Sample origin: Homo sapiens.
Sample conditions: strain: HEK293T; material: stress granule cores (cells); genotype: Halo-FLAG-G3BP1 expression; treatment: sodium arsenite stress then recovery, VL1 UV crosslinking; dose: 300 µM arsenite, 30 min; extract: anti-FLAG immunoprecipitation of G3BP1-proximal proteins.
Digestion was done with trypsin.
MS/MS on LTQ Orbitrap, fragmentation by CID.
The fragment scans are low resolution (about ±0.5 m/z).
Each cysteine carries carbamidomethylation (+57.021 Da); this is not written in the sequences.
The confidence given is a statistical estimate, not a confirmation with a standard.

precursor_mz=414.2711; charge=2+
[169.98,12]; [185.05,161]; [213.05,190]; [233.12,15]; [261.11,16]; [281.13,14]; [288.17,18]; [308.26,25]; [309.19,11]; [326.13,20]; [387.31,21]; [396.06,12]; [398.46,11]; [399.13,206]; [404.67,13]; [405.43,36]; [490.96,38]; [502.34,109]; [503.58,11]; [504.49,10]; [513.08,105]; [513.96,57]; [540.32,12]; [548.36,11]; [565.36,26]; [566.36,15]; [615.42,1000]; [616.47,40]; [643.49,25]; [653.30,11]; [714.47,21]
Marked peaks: 288.17 is y2 +IR; 387.31 is y3 +V; 502.34 is y4 +D; 615.42 is y5 +I; 714.47 is y6 +V; 213.05 is b2 +LV; 326.13 is b3 +I; 540.32 is b5 +DV; 308.26 is b3-H2O; 185.05 is a2; 405.43 is precursor-H2O^2+; 616.47 is y5 isotope
Best candidate: LVIDVIR
Estimated confidence: firm, 99%
Modified residues: none
Intensity explained: 73%
Bond coverage: 5 of 6
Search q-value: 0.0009
From protein: Structural maintenance of chromosomes protein 1A (SMC1A, Q14683)
Order taken from the database: I6-R7